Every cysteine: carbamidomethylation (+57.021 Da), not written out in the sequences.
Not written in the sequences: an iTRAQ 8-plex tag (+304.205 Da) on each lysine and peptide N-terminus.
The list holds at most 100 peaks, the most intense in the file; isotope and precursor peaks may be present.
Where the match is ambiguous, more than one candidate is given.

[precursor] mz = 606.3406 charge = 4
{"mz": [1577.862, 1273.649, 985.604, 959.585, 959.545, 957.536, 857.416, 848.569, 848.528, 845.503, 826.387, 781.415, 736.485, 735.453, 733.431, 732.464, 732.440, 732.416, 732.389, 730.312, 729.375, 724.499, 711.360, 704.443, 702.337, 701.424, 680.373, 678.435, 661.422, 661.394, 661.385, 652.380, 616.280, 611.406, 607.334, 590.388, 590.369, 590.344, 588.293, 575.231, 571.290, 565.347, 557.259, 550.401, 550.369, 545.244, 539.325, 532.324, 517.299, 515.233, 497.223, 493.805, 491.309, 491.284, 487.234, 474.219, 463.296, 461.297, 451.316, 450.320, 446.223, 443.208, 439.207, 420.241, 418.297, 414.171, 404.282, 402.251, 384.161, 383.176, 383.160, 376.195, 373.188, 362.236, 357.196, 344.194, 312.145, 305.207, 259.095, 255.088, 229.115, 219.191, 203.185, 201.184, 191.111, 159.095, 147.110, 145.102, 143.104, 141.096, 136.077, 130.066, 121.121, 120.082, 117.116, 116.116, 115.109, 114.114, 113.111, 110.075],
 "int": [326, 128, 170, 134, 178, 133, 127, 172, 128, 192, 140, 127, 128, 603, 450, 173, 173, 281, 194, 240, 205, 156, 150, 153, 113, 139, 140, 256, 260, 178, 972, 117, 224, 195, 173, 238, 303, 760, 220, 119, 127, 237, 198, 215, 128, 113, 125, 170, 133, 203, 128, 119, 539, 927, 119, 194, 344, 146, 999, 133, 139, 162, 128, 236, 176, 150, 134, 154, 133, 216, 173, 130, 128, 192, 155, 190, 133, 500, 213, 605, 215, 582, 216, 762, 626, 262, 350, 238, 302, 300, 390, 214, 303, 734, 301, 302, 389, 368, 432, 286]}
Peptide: WVAAINTTFEHIGGGLK (very high, 99%)
Mods: only the fixed ones
Precursor error: -12.2 ppm
Matched intensity: 28%
Cleavages seen: 10 of 16
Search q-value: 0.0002
Precursor neutral mass: 2421.333 Da
Stretches of unproven order: T7-E10, H11-I12, G14-L16
Matched peaks:
451.316: y1+ +K
678.435: y4+ +GGL
735.453: y5+ +G
985.604: y7+ +HI
732.416: y11++
1577.862: y12+ +N
491.284: b1+ +W
590.369: b2+ +V
661.394: b3+ +A
732.440: b4+ +A
845.503: b5+ +I
959.545: b6+ +N
661.422: y4-NH3+
957.536: y16-H2O++
463.296: a1+
113.111: reporter
114.114: reporter
115.109: reporter
116.116: reporter
117.116: reporter
121.121: reporter

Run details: Species: Arachis hypogaea. Conditions of this sample: run type: fraction series; material: shell; extract: high-pH reversed-phase peptide fraction; itraq channels: mixed treatment conditions. The proteins were cleaved with trypsin. Measured on TripleTOF 5600.